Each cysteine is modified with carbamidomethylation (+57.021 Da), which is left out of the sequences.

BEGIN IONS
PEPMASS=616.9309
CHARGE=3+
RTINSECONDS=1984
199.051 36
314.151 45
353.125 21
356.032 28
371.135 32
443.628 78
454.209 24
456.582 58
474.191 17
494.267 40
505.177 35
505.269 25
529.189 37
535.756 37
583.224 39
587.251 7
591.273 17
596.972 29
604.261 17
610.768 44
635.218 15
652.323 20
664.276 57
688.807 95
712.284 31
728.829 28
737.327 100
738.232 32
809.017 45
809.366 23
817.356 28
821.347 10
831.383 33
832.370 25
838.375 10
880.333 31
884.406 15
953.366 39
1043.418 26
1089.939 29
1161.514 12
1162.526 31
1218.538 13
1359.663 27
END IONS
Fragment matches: 454.209 -> y3 +FCK; 591.273 -> y4 +H; 880.333 -> y6 +CE; 1161.514 -> y9 +PLA; 1218.538 -> y10 +G; 688.807 -> y12++ +SA; 737.327 -> y13++ +P; 817.356 -> y14++ +C; 728.829 -> y13-NH3++
Proposed sequence: SQCPSAGPLACEHFCK
Probability correct: 99%
Formula: C76H117N23O25S3 | Matched intensity: 24% | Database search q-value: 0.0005 | Protein: Protein Z, vitamin K-dependent plasma glycoprotein b (prozb, A0A6P6NS33) | Position in protein: 129-144 | Residues the ladder does not order: S1-Q2, S5-A6, P8-A10, C11-E12, F14-K16

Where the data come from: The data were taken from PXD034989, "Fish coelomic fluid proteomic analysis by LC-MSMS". Protein digestion was performed with trypsin. Data acquired on timsTOF Pro.